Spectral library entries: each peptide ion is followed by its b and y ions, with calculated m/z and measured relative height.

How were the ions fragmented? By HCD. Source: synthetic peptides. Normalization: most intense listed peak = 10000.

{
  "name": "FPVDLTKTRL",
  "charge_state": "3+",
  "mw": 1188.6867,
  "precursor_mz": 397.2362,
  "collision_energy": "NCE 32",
  "Mz": [132.102, 245.128, 259.176, 288.203, 309.700, 366.242, 389.251, 423.756, 459.224, 473.290, 517.346, 521.816, 618.393, 731.477, 846.504, 945.573],
  "abundance": [200, 200, 300, 500, 1000, 1600, 3501, 3201, 400, 3899, 3999, 3501, 6802, 3999, 10000, 2800],
  "ion": ["y1", "b2", "y4++", "y2", "y5++", "y6++", "y3", "y7++", "b4", "y8++", "y4", "y9++", "y5", "y6", "y7", "y8"]
}

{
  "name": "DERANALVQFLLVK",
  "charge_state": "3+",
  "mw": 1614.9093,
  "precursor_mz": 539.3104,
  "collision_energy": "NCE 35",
  "Mz": [147.113, 246.181, 293.633, 329.151, 359.265, 374.242, 385.693, 401.178, 423.776, 435.227, 472.349, 499.257, 572.791, 586.258, 619.418, 657.295, 747.476, 770.379, 846.545, 869.448, 959.629, 997.506],
  "abundance": [1200, 1400, 500, 1600, 1500, 1100, 400, 200, 300, 200, 1100, 200, 200, 1700, 2900, 10000, 4199, 6602, 2900, 1200, 200, 400],
  "ion": ["y1", "y2", "b5++", "b6++", "y3", "y6++", "b7++", "b3", "y7++", "b8++", "y4", "b9++", "b10++", "b5", "y5", "b6", "y6", "b7", "y7", "b8", "y8", "b9"]
}

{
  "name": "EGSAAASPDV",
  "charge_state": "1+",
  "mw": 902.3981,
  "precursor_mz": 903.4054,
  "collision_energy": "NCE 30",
  "Mz": [233.113, 274.103, 330.166, 345.140, 416.178, 417.198, 487.215, 574.247],
  "abundance": [1300, 1600, 10000, 1200, 1801, 6099, 1600, 2700],
  "ion": ["y2", "b3", "y3", "b4", "b5", "y4", "b6", "b7"]
}

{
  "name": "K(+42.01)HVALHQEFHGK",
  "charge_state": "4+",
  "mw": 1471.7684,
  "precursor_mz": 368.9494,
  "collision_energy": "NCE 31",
  "Mz": [147.113, 171.100, 204.134, 294.812, 308.172, 341.193, 407.240, 428.743, 434.895, 441.714, 478.277, 488.262, 493.264, 583.309, 591.361, 617.304, 745.363, 882.422],
  "abundance": [3701, 700, 5898, 1801, 10000, 3799, 3601, 3201, 2100, 3601, 4099, 2000, 3201, 700, 2200, 1801, 2200, 800],
  "ion": ["y1", "y3++", "y2", "y7+++", "b2", "y3", "b3", "b7++", "y11+++", "y7++", "b4", "y4", "b8++", "y10++", "b5", "y5", "y6", "y7"]
}

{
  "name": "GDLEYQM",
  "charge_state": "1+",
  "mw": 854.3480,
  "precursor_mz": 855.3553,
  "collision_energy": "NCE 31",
  "Mz": [150.058, 278.117, 286.140, 415.182, 441.180, 578.246, 706.304],
  "abundance": [500, 4500, 10000, 9199, 2800, 3101, 900],
  "ion": ["y1", "y2", "b3", "b4", "y3", "b5", "b6"]
}

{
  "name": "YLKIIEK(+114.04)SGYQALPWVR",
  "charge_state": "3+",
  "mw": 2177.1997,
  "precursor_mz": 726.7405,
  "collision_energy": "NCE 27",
  "Mz": [175.119, 274.187, 277.155, 279.163, 335.705, 405.250, 435.253, 460.267, 501.803, 516.785, 518.334, 545.319, 557.319, 573.830, 631.418, 655.361, 670.404, 709.881, 719.390, 741.441, 754.909, 760.460, 774.402, 811.451, 830.944, 869.499, 887.486, 951.533, 1002.598, 1032.562, 1089.584, 1146.652, 1176.616, 1309.715, 1621.895],
  "abundance": [600, 200, 900, 900, 100, 800, 200, 300, 200, 200, 2000, 200, 10000, 300, 1400, 600, 2800, 700, 800, 5098, 1200, 1100, 700, 1000, 900, 3101, 800, 1899, 600, 800, 1400, 400, 1000, 400, 200],
  "ion": ["y1", "y2", "b2", "y4++", "y5++", "b3", "y7++", "y3", "b7++", "y8++", "b4", "b8++", "y4", "b9++", "b5", "b10++", "y5", "y11++", "b11++", "y6", "b12++", "b6", "y12++", "b13++", "y13++", "y7", "y14++", "y15++", "b7", "y8", "y9", "b9", "y10", "b10", "b13"]
}

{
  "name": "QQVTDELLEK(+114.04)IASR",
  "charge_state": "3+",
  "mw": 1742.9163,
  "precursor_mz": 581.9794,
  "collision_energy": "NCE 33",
  "Mz": [175.119, 257.124, 262.151, 333.188, 344.709, 409.230, 446.272, 457.241, 465.772, 522.314, 572.267, 586.835, 644.349, 688.410, 694.873, 701.310, 744.407, 814.394, 817.453, 930.537, 1043.621, 1056.521, 1172.663, 1287.690],
  "abundance": [1100, 1000, 2900, 6201, 1400, 800, 7202, 1899, 1899, 500, 600, 200, 700, 6602, 1700, 1700, 600, 1000, 10000, 5898, 1100, 400, 300, 500],
  "ion": ["y1", "b2", "y2", "y3", "y5++", "y6++", "y4", "b4", "y7++", "y8++", "b5", "y9++", "y10++", "y5", "y11++", "b6", "y12++", "b7", "y6", "y7", "y8", "b9", "y9", "y10"]
}

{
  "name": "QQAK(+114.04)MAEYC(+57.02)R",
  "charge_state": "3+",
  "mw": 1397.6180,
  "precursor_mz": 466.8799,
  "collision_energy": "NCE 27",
  "Mz": [175.119, 249.610, 257.124, 285.653, 328.162, 335.150, 349.650, 351.174, 386.692, 415.170, 498.213, 536.239, 571.758, 627.255, 698.293, 701.340, 829.333],
  "abundance": [1200, 700, 400, 300, 800, 1801, 400, 300, 100, 300, 7900, 800, 700, 10000, 9502, 100, 2700],
  "ion": ["y1", "y3++", "b2", "b4++", "b3", "y2", "y5++", "b5++", "b6++", "y6++", "y3", "y7++", "y8++", "y4", "y5", "b5", "y6"]
}

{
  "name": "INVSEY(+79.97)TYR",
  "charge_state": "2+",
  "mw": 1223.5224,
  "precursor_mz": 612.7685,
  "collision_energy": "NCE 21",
  "Mz": [175.119, 228.134, 327.203, 338.182, 414.235, 439.230, 449.671, 499.205, 543.277, 556.226, 682.260, 786.307, 811.302, 898.334, 997.403, 1111.446],
  "abundance": [300, 7998, 3701, 200, 600, 400, 300, 1700, 200, 1899, 1500, 100, 1899, 10000, 5698, 1100],
  "ion": ["y1", "b2", "b3", "y2", "b4", "y3", "y6++", "y7++", "b5", "y8++", "y4", "b6", "y5", "y6", "y7", "y8"]
}